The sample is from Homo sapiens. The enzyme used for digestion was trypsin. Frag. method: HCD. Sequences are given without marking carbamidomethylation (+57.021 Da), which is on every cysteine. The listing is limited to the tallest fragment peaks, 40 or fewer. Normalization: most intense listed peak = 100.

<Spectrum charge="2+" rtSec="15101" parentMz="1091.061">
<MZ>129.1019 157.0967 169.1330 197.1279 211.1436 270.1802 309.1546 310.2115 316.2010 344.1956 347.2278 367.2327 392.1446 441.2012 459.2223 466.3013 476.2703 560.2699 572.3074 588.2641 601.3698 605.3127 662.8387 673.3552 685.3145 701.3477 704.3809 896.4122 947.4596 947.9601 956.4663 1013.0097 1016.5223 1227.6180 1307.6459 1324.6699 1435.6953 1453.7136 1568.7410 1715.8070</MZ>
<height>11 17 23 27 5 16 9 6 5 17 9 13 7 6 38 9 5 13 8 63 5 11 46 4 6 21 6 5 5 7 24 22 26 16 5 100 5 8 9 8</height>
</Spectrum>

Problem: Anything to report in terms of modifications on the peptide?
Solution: Yes. On the peptide: carbamylation on the N-terminus.

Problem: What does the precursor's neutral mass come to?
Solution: 2180.107 Da, where the mass equals 2 times (m/z − 1.00728).

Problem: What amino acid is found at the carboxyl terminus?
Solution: Lysine (K).

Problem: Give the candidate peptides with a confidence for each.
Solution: [+43.0058]-ILPVFDEPPNPTNVEESLK
P(correct): 99%

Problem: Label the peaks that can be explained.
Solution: 1324.6699: y12+, 588.2641: int. PVFDE, 662.8387: y12++, 459.2223: int. PVFD, 197.1279: int. PV, 1016.5223: y9+, 956.4663: y17++, 169.1330: int. PV-CO, 1013.0097: y18++, 344.1956: int. PVF, 157.0967: b1+, 1227.6180: y11+, 270.1802: b2+, 367.2327: b3+, 129.1019: a1+, 605.3127: y5+, 309.1546: int. PPN, 347.2278: y3+, 466.3013: b4+, 1568.7410: y14+, 1453.7136: y13+, 1715.8070: y15+, 947.9601: y17-NH3++, 392.1446: int. FDE, 704.3809: y6+, 685.3145: int. PVFDEP, 310.2115: int. LPV, 947.4596: y17-H2O++, 476.2703: y4+, 1307.6459: y12-NH3+, 211.1436: int. LP, 1435.6953: y13-H2O+